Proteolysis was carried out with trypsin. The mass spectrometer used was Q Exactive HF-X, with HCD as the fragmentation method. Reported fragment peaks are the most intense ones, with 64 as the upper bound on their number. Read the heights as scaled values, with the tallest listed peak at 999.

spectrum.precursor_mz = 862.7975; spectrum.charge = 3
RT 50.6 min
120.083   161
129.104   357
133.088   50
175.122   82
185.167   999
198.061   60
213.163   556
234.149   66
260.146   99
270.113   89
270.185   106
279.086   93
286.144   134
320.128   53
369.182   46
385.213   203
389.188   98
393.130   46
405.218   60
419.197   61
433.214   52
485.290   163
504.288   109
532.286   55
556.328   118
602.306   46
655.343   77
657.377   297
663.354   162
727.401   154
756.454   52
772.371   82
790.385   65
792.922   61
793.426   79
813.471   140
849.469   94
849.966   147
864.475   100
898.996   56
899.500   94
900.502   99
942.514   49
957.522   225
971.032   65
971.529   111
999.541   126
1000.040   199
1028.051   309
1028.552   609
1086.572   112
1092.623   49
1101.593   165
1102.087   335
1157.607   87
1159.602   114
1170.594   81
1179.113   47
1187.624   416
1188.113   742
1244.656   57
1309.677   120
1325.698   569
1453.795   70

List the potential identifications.
VLGN[+0.9840]FGGGSVLMKPAAEGSGVTAGGPVR
Conf.: confident, 99%

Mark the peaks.
| m/z | ion |
|---|---|
| 185.167 | a2 |
| 1028.552 | y23++ 13C |
| 1325.698 | y15 |
| 213.163 | b2 |
| 1102.087 | y24++ 13C |
| 1028.051 | y23++ |
| 657.377 | y7 |
| 957.522 | y11 |
| 385.213 | b4 |
| 1000.040 | y22++ 13C |
| 1101.593 | y24++ |
| 485.290 | y5 |
| 663.354 | y15++ |
| 120.083 | imm(F) |
| 727.401 | y16++ |
| 849.966 | y18++ 13C |
| 813.471 | y9 |
| 286.144 | internal LGN[+0.9840] |
| 999.541 | y22++ |
| 556.328 | y6 |
| 1086.572 | y12 |
| 971.529 | y21++ 13C |
| 504.288 | a5 |
| 270.185 | b3 |
| 900.502 | y10 |
| 260.146 | internal MK |
| 849.469 | y18++ |
| 899.500 | y19++ 13C |
| 1157.607 | y13 |
| 175.122 | y1 |
| 772.371 | b9-H2O |
| 793.426 | y17++ 13C |
| 1453.795 | y16 |
| 971.032 | y21++ |
| 790.385 | b9 |
| 792.922 | y17++ |
| 1244.656 | b13-NH3 |
| 898.996 | y19++ |
| 532.286 | b5 |
| 320.128 | internal GN[+0.9840]F |
| 756.454 | y8 |
| 433.214 | internal LGN[+0.9840]F |
| 942.514 | y20++ |
| 369.182 | internal PAAE |

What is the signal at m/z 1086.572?
The m/z 1086.572 peak is y12, meaning the last 12 residues (EGSGVTAGGPVR), charge 1+.